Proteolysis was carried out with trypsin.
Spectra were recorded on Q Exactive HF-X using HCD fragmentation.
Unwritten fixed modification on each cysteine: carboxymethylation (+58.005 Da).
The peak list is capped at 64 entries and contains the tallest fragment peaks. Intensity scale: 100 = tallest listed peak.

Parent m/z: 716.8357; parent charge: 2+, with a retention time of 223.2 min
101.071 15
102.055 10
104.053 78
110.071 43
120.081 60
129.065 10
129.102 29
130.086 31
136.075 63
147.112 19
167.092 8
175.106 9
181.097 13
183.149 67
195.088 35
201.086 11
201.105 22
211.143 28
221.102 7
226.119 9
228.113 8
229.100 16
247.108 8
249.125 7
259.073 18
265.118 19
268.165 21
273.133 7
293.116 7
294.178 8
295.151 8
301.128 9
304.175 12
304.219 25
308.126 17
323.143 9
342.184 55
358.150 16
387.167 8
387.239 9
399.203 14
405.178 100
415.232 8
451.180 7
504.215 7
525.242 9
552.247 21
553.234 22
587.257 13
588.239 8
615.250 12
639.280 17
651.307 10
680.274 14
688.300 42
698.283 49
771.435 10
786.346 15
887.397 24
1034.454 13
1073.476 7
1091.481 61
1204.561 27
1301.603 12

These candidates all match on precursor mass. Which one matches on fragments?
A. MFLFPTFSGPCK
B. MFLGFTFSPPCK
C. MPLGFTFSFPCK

Pick C, MPLGFTFSFPCK. Matching b and y ions: 5 for A, 5 for B and 14 for C.

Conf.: 99%
Identified fragments: y3 (405.18) | immonium M (104.05) | int(PL-CO) (183.15) | y9 (1091.48) | immonium F (120.08) | b3 (342.18) | y1-NH3 (130.09) | y1-H2O (129.10) | int(PL) (211.14) | y10 (1204.56) | y7 (887.40) | a2 (201.11) | int(PLG) (268.17) | y4 (552.25) | y1 (147.11) | int(PC) (259.07) | y2 (308.13) | y5 (639.28) | b2 (229.10) | y6 (786.35) | b4 (399.20) | y8 (1034.45) | y11²⁺ (651.31) | y3-H2O (387.17) | int(PLGF) (415.23) | y9-H2O (1073.48) | int(FT) (249.13)